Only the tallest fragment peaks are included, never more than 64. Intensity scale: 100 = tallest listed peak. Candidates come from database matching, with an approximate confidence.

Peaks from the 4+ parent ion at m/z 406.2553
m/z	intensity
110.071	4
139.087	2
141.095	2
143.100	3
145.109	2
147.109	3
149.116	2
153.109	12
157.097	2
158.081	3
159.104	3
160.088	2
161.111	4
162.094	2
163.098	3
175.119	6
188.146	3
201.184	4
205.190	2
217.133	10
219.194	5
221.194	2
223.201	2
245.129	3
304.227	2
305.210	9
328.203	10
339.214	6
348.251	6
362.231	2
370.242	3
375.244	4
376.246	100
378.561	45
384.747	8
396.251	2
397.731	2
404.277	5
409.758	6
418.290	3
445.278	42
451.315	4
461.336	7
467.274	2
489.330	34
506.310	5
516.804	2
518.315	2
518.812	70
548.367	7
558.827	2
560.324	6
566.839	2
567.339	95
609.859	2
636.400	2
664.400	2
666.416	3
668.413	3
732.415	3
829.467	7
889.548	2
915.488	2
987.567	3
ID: [iTRAQ8plex]-ALPFANRPK[iTRAQ8plex] (confidence 99%)
Modifications: an iTRAQ 8-plex tag on the N-terminus and an iTRAQ 8-plex tag on K9 | Molecular formula: C61[13C]14H124N20[15N]2O17 | Precursor mass error: -0.3 ppm | Share of listed intensity explained: 72% | Protein match: Protein fucoxanthin chlorophyll a/c protein (Lhcr8, B7FQS0) | Location: 51-59 | Organism: Phaeodactylum tricornutum | Precursor neutral mass: 1620.992 Da
Fragment annotation:
y1	451.315
y2	548.367
y4++	409.758
y5	889.548
y5++	445.278
y6++	518.812
y7++	567.339
y7+++	378.561
b1	376.246
b2	489.330
y7-NH3++	558.827
a1	348.251
a2	461.336
internal-PF-CO	217.133
internal-PF	245.129
intact tag	305.210

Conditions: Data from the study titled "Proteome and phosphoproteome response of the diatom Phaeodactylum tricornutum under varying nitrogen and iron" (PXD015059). Organism: Phaeodactylum tricornutum. Sample details: material: cells. The digest was prepared with trypsin. Which instrument? LTQ Orbitrap Velos.